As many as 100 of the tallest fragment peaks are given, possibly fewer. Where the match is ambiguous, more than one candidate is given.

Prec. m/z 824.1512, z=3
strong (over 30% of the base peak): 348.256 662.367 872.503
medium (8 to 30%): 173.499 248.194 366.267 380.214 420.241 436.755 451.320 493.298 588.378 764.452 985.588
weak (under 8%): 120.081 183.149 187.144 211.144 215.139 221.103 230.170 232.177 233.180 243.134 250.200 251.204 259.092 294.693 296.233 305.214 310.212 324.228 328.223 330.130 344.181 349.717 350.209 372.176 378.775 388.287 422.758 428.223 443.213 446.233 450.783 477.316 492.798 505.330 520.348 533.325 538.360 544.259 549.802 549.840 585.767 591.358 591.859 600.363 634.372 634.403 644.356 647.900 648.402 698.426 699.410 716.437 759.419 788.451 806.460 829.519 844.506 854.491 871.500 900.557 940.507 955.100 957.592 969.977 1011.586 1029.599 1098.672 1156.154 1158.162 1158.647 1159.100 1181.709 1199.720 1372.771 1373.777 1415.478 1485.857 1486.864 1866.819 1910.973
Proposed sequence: (tmtpro)-DLEPLILTIEEAIQHK(tmtpro) (prob. 0.99)
Mods: a TMTpro tag on the N-terminus and a TMTpro tag on K16
Chemical formula: C100[13C]14H190N22[15N]4O33
Source protein: Aldehyde oxidase 1 (Aox1, Q9Z0U5)
Position in protein: 694-709
Order not fixed by the main ion series: none
Identified fragments: y2++ (294.693), intact tag (305.214), int. ILT-H2O (310.212), int. PLI (324.228), int. ILT (328.223), int. EEA (330.130), int. TIE (344.181), y3-NH3++ (350.209), int. IEE (372.176), b1 (420.241), int. IEEA (443.213), y5++ (450.783), y1 (451.320), a2 (505.330), b2 (533.325), int. PLILT (538.360), y2 (588.378), a3 (634.372), b3-H2O (644.356), b3 (662.367), y3-H2O (698.426), y3-NH3 (699.410), y3 (716.437), b4 (759.419), y4 (829.519), a5 (844.506), b5-H2O (854.491), b5 (872.503), y5 (900.557), a6 (957.592), b6 (985.588), y6-H2O (1011.586), y6 (1029.599), b7 (1098.672), y7 (1158.647), b8-H2O (1181.709), b8 (1199.720), y9 (1372.771), y9 isotope (1373.777), y10 (1485.857)

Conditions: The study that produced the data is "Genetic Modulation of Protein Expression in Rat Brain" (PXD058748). The specimen is from Rattus norvegicus. The enzyme used for digestion was trypsin. Measured on Orbitrap Fusion (HCD).